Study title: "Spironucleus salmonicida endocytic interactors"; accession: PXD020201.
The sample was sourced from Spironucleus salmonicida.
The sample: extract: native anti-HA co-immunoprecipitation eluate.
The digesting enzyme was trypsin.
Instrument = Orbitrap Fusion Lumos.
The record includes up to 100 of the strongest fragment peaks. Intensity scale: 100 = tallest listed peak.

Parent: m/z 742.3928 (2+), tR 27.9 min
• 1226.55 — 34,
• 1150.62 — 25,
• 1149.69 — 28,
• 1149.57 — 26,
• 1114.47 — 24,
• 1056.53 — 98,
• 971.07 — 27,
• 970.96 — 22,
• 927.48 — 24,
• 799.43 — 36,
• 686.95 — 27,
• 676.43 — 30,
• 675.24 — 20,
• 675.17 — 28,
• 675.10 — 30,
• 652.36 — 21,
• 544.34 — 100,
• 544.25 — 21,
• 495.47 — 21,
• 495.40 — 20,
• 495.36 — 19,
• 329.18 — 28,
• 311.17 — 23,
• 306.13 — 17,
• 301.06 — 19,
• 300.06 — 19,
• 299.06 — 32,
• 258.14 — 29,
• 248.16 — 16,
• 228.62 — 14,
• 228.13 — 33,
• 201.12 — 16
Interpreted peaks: b(2) = 228.13 | y(2) = 248.16 | b(3)-H2O = 311.17 | b(3) = 329.18 | y(5) = 652.36 | y(6) = 799.43 | y(7) = 927.48 | y(8) = 1056.53
Sequence: INTVEQFYQITK
Probability correct: 99%
Mass error: -0.5 ppm
Share of listed intensity explained: 30%
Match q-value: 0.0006
From protein: Aminoacyl-histidine dipeptidase (SS50377_15464, V6LIP5)
Species: Spironucleus salmonicida
Precursor neutral mass: 1482.771 Da